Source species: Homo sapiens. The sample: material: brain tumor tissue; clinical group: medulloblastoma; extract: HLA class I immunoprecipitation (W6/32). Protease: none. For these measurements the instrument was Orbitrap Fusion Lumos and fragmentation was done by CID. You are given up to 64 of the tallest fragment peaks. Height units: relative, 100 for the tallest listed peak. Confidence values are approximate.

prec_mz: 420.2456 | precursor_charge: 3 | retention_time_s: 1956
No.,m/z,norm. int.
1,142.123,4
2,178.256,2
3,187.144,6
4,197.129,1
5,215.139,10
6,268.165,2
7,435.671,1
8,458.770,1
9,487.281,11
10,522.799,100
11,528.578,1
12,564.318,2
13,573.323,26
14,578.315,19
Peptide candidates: {"ITAGGSLRSIQR": "90%"}
Mods: none | Mass error: -0.3 ppm | Explained intensity: 86% | Protein match: Gamma-secretase subunit APH-1A (APH1A, Q96BI3) | Protein's organism: Homo sapiens | Order taken from the database: G5-R12
Peak labels: a2 (187.144) | b2-H2O (197.129) | b2 (215.139) | b3-H2O (268.165) | y8++ (458.770) | y9++ (487.281) | y10++ (522.799) | y11-H2O++ (564.318) | y11++ (573.323)